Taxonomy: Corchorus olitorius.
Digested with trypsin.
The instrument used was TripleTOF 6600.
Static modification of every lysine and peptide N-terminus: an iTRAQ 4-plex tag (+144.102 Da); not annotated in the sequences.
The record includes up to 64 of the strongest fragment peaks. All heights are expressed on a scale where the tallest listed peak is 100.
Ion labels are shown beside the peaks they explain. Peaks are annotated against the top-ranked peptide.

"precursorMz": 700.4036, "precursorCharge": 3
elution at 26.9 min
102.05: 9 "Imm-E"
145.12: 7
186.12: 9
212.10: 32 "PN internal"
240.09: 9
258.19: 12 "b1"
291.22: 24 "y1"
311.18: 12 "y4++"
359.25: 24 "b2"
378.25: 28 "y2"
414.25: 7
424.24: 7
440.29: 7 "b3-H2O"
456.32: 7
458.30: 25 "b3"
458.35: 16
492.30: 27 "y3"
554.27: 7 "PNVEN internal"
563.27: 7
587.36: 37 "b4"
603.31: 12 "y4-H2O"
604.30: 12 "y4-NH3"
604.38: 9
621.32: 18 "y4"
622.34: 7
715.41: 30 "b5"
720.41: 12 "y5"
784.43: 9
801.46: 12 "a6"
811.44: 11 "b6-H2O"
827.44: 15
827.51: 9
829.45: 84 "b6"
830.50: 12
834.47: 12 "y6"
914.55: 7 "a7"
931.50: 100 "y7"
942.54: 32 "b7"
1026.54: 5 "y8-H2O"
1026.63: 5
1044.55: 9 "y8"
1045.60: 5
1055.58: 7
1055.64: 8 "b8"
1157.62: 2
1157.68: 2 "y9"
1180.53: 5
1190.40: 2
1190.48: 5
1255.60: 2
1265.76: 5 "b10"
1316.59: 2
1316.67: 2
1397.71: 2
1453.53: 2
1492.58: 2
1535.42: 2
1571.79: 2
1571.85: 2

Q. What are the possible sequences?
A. LTVEQNIIIPNVENSK
Conf.: 99%